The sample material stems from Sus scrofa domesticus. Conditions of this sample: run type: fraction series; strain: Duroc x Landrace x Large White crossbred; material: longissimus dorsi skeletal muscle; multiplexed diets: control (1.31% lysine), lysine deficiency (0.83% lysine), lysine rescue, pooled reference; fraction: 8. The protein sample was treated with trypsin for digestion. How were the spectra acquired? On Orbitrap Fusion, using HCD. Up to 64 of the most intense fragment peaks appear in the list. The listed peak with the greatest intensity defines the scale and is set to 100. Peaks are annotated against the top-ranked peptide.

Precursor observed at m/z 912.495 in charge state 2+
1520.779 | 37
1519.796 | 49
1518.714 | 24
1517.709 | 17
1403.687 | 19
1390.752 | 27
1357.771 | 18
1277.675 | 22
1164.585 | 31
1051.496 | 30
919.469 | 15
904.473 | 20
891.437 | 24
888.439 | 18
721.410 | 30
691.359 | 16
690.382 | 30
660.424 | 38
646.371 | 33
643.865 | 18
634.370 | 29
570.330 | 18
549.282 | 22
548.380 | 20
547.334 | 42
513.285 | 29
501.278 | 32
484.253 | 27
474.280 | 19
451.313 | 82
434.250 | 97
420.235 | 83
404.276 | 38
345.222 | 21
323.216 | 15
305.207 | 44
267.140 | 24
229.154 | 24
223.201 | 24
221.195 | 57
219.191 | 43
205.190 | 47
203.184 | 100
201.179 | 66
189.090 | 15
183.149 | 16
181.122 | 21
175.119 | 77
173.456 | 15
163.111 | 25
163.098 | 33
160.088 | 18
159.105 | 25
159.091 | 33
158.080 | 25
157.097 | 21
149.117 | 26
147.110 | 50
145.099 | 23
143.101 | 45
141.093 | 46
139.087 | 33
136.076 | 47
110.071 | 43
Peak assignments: 175.12 (y1), 501.28 (y4), 888.44 (y7), 1051.50 (y8), 1164.59 (y9), 1277.68 (y10), 1390.75 (y11), 434.25 (b1), 547.33 (b2), 660.42 (b3), 484.25 (y4-NH3), 136.08 (imm. Y)
Assignment: [iTRAQ8plex]-ELLLYNC[Carbamidomethyl]LPQTR (prob. 99%)
Backbone bonds with an ion: 7 of 11; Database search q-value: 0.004; Observed mass: 1822.975 Da; Order not shown by the fragments: N6-L8, P9-T11